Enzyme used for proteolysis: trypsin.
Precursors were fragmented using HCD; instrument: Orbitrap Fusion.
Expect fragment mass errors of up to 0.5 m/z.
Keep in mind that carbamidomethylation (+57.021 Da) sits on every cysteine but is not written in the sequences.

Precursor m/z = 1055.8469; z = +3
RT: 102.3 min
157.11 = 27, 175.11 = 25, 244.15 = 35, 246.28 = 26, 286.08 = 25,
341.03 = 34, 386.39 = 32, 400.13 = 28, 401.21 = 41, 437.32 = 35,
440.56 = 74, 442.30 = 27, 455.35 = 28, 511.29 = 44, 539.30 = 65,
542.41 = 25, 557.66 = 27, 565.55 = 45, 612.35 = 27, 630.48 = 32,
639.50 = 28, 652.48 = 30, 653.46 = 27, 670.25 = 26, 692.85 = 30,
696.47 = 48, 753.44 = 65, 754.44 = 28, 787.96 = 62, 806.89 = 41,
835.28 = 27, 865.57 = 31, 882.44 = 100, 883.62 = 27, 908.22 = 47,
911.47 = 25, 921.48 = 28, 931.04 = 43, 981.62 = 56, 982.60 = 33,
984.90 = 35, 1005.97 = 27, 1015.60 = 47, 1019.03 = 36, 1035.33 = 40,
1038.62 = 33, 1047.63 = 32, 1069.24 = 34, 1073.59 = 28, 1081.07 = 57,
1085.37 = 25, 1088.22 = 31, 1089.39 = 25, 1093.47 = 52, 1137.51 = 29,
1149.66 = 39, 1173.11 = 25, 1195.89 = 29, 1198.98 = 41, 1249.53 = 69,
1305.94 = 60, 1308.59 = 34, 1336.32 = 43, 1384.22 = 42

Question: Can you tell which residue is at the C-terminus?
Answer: Arginine [R].

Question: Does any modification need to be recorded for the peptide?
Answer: No, nothing to report.

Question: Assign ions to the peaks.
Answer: 157.11 = b2, 175.11 = y1, 400.13 = b4, 437.32 = y3, 565.55 = y4, 696.47 = y5, 753.44 = y6, 754.44 = y6 iso1, 882.44 = y7, 883.62 = y7 iso1, 911.47 = y16-H2O++, 981.62 = y8, 982.60 = y8 iso1, 984.90 = y17++, 1093.47 = b21++, 1195.89 = y10, 1198.98 = y21++, 1249.53 = y22++, 1305.94 = y23++, 1308.59 = y11

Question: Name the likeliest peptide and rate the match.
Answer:
- VGNEGVITVEEAKTAETELDVVEGMQFDR [0.99]